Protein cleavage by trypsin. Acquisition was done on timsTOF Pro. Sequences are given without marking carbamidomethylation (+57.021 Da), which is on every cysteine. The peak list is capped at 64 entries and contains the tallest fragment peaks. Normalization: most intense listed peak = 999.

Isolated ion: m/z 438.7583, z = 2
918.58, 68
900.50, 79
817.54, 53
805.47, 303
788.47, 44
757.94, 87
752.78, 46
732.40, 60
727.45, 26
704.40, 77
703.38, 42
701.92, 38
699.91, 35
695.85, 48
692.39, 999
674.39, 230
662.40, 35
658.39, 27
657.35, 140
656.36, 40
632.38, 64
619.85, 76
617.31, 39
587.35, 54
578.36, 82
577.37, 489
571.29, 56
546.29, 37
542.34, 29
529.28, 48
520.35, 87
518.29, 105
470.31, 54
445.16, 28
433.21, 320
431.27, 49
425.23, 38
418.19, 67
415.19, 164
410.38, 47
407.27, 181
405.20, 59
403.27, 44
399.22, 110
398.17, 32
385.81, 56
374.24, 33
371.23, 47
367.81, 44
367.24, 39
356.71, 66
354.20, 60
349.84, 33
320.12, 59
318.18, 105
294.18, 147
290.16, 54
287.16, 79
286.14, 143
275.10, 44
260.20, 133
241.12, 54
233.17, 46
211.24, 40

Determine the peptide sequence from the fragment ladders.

The precursor sits at m/z 438.7583 with charge 2+, so the neutral mass is 875.502 Da.

y series (read from the C-terminus; start 19.018, water plus a proton):
y2 260.20: +241.18 = a mass that would fit K + L/I
y3 407.27: +147.07 = F
y4 520.35: +113.08 = L/I
y5 577.37: +57.02 = G
y6 692.39: +115.02 = D
y7 805.47: +113.08 = L/I
From the end of the y ladder to the whole peptide (MH+): 71.04 = A

That gives ALDGLF<gap 241.18>; these steps do not settle the rest. Any L could be I.

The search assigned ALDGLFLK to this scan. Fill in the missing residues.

LK accounts for the 241.18 gap (calc. 241.179).
The peptide's calculated mass is 875.512 Da.

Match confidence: near certain, 99%
Peak identities: 260.20 is y2 | 286.14 is LDG internal | 399.22 is LDGL internal | 407.27 is y3 | 520.35 is y4 | 577.37 is y5 | 674.39 is y6-H2O | 692.39 is y6 | 805.47 is y7